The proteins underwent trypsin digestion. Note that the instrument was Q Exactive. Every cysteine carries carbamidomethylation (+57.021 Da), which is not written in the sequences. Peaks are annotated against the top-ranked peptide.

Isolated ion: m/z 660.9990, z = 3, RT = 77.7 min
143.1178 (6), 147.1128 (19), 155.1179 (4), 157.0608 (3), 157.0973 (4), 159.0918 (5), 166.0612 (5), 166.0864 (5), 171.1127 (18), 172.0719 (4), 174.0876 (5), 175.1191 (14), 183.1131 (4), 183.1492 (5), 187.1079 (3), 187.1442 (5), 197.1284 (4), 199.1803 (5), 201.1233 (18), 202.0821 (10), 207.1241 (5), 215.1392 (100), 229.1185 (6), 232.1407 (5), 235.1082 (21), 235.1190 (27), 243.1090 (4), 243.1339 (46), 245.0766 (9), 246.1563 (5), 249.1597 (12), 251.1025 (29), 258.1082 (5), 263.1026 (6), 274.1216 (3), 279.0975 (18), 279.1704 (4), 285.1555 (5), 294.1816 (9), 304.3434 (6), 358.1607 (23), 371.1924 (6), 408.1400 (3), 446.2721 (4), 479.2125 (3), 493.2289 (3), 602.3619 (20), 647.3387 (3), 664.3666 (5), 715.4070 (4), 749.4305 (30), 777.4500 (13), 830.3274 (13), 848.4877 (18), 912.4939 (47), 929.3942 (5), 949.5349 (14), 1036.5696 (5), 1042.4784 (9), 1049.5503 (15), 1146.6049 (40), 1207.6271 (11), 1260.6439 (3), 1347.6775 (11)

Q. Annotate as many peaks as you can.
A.
175.1191: y1 +R
232.1407: y2 +G
446.2721: y4 +TI
602.3619: y6 +GV
749.4305: y7 +F
912.4939: y8 +Y
1049.5503: y9 +H
1146.6049: y10 +P
1260.6439: y11 +N
1347.6775: y12 +S
243.1339: b2 +LE
358.1607: b3 +D
215.1392: a2
143.1178: internal IG-28
157.0973: internal GV
171.1127: internal IG
174.0876: internal SN-28
183.1131: internal LS-18
201.1233: internal LS
202.0821: internal SN
207.1241: internal PH-28
235.1190: internal PH
245.0766: internal ED
251.1025: internal DY-28
279.0975: internal DY
408.1400: internal EDY
479.2125: internal DYLS

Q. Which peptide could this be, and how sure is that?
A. LEDYLSNPHYFGVTIGR 0.99

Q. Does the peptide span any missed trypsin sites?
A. Missed cleavages: none.

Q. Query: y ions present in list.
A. y1, y2, y4, y6, y7, y8, y9, y10, y11 and y12.